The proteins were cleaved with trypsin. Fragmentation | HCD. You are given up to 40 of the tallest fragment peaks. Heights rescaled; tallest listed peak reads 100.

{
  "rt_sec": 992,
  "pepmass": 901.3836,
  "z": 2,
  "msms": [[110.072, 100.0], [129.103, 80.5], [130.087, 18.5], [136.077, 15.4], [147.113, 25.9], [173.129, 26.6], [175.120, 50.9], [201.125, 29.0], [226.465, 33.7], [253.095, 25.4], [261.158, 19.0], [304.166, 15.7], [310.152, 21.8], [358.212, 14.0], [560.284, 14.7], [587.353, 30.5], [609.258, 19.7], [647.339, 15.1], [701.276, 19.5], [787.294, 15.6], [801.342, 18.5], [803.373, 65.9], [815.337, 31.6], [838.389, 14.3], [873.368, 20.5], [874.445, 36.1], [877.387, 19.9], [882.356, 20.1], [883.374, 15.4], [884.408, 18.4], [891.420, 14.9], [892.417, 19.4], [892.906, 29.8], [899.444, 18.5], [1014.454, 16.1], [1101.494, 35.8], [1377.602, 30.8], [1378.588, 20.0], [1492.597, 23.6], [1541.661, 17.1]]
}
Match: TAHDFESHDDITEER [confident]
Molecular formula: C74H108N22O31
Explained intensity: 35%
Backbone bonds with an ion: 9 of 14
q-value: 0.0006
Observed mass: 1800.753 Da
Termini: one end was not made by the enzyme
Peak annotations: 110.072 immonium H; 175.120 y1; 304.166 y2; 310.152 b3; 647.339 y5; 701.276 b6; 815.337 y13++; 877.387 y7; 1014.454 y8; 1101.494 y9; 1377.602 y11; 1492.597 y12